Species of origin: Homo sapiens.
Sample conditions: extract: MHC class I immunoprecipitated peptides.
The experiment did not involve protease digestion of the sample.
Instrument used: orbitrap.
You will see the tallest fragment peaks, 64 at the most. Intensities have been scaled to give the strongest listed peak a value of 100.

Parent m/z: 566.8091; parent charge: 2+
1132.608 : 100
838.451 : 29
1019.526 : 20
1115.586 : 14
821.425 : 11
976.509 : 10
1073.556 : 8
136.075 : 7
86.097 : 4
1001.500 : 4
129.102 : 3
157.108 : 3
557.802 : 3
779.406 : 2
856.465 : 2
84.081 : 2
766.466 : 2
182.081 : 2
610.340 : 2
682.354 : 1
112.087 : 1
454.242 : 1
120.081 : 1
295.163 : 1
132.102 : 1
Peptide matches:
* RPAERLDYL (high, 99%)
Chemical formula: C50H81N15O15
Intensity explained: 73%
Bond coverage: 5 of 8
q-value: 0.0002
From protein: RNA cytidine acetyltransferase (NAT10, Q9H0A0)
Location: 701-709
Organism: Homo sapiens
Order taken from the database: P2-E4, L6-D7
Annotation: precursor = 1132.608; b7 = 838.451; b7-NH3 = 821.425; y8 = 976.509; imm Y = 136.075; imm L/I = 86.097; precursor-H2O++ = 557.802; b5 = 610.340; internal-PAERLD = 682.354; imm R-NH3 = 112.087; b4 = 454.242; y2 = 295.163; y1 = 132.102